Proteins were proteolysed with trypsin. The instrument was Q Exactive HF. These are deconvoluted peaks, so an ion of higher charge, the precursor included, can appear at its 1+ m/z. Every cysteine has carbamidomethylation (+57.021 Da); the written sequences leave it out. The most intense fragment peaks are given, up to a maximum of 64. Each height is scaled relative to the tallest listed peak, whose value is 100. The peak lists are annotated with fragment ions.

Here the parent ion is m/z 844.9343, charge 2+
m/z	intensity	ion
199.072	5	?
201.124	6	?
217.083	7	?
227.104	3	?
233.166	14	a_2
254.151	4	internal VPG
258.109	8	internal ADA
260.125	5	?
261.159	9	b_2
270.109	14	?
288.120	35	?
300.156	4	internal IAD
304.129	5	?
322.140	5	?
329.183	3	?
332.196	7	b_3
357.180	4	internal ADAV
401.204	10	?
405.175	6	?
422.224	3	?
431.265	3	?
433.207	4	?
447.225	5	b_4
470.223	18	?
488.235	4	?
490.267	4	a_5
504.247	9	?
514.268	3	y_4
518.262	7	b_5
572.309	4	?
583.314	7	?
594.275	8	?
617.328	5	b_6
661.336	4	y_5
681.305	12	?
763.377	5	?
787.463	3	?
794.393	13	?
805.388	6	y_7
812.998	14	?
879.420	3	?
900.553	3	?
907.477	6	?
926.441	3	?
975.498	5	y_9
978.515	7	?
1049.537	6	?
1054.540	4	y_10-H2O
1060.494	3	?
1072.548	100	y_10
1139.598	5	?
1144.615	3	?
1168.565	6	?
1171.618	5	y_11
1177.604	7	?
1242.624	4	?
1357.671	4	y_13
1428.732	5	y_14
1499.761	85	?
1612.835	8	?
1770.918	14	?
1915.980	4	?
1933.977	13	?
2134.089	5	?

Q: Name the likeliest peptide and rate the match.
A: FIADAVPGLGSFGFYK
How sure: 0.99

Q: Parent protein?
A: Spermine/spermidine synthase family protein (SMACR_03851, A0A8S8ZEQ9), residues 189 to 204.